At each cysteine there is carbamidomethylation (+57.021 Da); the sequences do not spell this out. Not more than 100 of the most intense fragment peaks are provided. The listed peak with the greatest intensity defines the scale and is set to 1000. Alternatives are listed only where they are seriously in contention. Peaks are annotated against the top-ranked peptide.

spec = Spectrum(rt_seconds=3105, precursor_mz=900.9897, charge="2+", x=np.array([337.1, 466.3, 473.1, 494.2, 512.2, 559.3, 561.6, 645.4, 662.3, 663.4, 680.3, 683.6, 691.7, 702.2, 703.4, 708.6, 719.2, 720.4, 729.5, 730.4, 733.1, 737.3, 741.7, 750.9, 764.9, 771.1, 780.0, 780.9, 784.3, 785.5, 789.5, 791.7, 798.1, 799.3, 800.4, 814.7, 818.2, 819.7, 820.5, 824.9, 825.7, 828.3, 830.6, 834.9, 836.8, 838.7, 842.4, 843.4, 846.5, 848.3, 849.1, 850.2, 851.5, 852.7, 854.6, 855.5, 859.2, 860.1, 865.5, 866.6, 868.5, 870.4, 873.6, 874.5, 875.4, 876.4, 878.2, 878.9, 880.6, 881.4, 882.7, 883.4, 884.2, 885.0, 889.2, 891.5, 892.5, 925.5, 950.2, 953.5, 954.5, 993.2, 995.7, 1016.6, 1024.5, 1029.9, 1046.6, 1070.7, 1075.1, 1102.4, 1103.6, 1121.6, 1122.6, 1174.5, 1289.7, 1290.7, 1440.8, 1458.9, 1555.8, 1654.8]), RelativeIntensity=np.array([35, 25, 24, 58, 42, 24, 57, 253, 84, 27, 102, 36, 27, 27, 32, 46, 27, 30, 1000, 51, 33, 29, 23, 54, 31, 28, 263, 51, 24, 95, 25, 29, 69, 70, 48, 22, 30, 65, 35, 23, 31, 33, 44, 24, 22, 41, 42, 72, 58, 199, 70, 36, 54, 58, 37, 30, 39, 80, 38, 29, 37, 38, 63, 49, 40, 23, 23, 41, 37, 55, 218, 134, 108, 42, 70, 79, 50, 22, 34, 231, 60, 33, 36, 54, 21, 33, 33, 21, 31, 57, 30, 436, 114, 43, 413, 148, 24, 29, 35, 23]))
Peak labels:
559.3 → y5
785.5 → y7
953.5 → y9
1024.5 → y10
1121.6 → y11
1289.7 → y13
645.4 → y13++
729.5 → y15++
780.0 → y16++
512.2 → b5
680.3 → b7
848.3 → b9
1016.6 → b11
1555.8 → b16
1174.5 → y12-H2O
494.2 → b5-H2O
662.3 → b7-H2O
849.1 → b9 13C
954.5 → y9 13C
1122.6 → y11 13C
1290.7 → y13 13C
Candidate: EITPAPAPAPAPEVVDVK (0.99)
Modified residues: none | Molecular formula: C82H133N19O26 | Precursor mass error: -1.1 ppm | Intensity explained: 52% | Cleavages seen: 9 of 17 | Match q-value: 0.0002 | Observed mass: 1799.965 Da

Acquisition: The sample was digested using trypsin. Which fragmentation method? CID. Fragments were measured at unit resolution, so match them within 0.5 m/z.